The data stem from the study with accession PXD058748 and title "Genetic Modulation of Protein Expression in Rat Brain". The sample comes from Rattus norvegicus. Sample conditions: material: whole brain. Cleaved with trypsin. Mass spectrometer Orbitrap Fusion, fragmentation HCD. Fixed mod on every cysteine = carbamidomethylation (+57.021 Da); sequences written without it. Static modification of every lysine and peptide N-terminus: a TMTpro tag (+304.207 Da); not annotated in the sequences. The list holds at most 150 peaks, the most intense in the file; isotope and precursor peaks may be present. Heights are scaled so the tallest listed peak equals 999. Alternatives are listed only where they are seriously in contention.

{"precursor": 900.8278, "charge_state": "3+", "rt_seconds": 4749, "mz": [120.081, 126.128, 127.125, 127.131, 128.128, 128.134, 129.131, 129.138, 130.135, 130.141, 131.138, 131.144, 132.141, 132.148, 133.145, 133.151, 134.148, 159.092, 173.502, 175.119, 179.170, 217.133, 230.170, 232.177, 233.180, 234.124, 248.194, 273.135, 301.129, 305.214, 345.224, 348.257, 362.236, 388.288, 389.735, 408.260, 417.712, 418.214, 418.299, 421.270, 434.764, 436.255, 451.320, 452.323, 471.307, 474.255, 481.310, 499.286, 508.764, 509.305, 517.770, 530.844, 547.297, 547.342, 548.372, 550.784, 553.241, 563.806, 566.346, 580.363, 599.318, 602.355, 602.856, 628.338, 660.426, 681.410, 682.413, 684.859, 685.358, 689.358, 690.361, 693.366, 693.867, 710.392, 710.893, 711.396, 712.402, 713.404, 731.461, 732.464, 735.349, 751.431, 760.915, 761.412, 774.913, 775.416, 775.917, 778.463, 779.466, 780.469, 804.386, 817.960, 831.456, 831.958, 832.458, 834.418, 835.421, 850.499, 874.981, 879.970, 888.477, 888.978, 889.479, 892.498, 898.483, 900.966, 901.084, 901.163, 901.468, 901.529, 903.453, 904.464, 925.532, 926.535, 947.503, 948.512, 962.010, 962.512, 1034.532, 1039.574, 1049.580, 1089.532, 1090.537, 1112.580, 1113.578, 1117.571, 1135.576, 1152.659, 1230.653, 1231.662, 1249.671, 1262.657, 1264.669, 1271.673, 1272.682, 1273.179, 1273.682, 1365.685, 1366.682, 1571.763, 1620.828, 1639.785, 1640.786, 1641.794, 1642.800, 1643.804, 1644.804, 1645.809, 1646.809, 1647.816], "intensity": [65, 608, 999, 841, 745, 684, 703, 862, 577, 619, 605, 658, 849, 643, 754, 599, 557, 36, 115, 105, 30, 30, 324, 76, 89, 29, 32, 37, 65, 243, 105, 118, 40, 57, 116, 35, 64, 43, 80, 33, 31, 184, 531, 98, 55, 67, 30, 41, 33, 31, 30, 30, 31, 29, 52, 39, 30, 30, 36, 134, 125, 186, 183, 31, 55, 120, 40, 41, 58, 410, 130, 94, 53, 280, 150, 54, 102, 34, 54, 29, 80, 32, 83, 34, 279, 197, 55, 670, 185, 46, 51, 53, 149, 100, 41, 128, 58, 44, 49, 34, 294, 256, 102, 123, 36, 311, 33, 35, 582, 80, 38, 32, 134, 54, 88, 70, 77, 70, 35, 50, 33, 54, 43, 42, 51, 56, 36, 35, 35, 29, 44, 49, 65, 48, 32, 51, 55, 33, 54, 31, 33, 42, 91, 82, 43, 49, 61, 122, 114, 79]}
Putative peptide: GFKFDTDELNFPTEK
Confidence: 99%
Elemental formula: C106[13C]21H193N21[15N]6O36
Calculated mass: 2699.4628 Da
Precursor mass error: -0.5 ppm
Intensity explained: 70%
Bonds covered: 12 of 14
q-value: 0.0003
Protein: Sodium/potassium-transporting ATPase subunit alpha-2 (Atp1a2, P06686)
Protein positions: 565-579
Precursor neutral mass: 2699.462 Da
Annotated peaks: 120.081 [imm F], 126.128 [reporter], 127.125 [reporter], 127.131 [reporter], 128.128 [reporter], 128.134 [reporter], 129.131 [reporter], 129.138 [reporter], 130.135 [reporter], 130.141 [reporter], 131.138 [reporter], 131.144 [reporter], 132.141 [reporter], 132.148 [reporter], 133.145 [reporter], 133.151 [reporter], 134.148 [reporter], 305.214 [cleaved tag], 362.236 [b1], 389.735 [y4^2+], 451.320 [y1], 452.323 [y1 M+1], 471.307 [b3^2+], 481.310 [a2], 509.305 [b2], 580.363 [y2], 602.355 [b5^2+], 602.856 [b5^2+ M+1], 681.410 [y3], 682.413 [y3 M+1], 710.392 [b7^2+], 710.893 [b7^2+ M+1], 711.396 [b7^2+ M+2], 774.913 [b8^2+], 775.416 [b8^2+ M+1], 775.917 [b8^2+ M+2], 778.463 [y4], 779.466 [y4 M+1], 780.469 [y4 M+2], 831.456 [b9^2+], 831.958 [b9^2+ M+1], 832.458 [b9^2+ M+2], 879.970 [b10-NH3^2+], 888.477 [b10^2+], 888.978 [b10^2+ M+1], 889.479 [b10^2+ M+2], 925.532 [y5], 926.535 [y5 M+1], 962.010 [b11^2+], 962.512 [b11^2+ M+1], 1039.574 [y6], 1152.659 [y7], 1264.669 [y8-NH3]